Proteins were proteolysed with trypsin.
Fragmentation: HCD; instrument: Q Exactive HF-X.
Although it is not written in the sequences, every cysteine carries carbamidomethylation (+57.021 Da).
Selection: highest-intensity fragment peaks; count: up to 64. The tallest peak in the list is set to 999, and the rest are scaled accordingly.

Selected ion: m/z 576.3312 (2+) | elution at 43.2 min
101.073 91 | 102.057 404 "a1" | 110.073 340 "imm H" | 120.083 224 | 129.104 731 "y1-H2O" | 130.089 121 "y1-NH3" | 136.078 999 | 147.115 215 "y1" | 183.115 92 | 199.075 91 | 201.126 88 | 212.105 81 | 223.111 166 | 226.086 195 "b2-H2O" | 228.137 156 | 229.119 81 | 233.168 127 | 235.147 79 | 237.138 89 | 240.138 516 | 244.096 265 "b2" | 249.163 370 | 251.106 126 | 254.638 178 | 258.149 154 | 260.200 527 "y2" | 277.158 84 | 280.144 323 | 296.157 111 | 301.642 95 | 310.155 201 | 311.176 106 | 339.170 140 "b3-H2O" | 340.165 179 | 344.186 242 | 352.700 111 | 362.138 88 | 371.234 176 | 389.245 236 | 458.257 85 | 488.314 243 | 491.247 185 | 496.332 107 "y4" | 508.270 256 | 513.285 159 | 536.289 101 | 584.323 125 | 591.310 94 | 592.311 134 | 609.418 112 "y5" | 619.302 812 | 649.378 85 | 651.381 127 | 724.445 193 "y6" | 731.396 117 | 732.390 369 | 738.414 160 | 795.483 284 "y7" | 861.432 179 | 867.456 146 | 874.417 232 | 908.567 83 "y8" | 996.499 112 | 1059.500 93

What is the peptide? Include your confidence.
ENLADIHVLK
Posterior probability: 99%
Another precursor seems to contribute: AAHPNQLEESYVEKI, charge 3, m/z 576.63; its peaks: 280.144 b3, 389.245 y3, 488.314 y4, 619.302 b6, 651.381 y5, 732.390 b7, 738.414 y6, 861.432 b8, 867.456 y7, 996.499 y8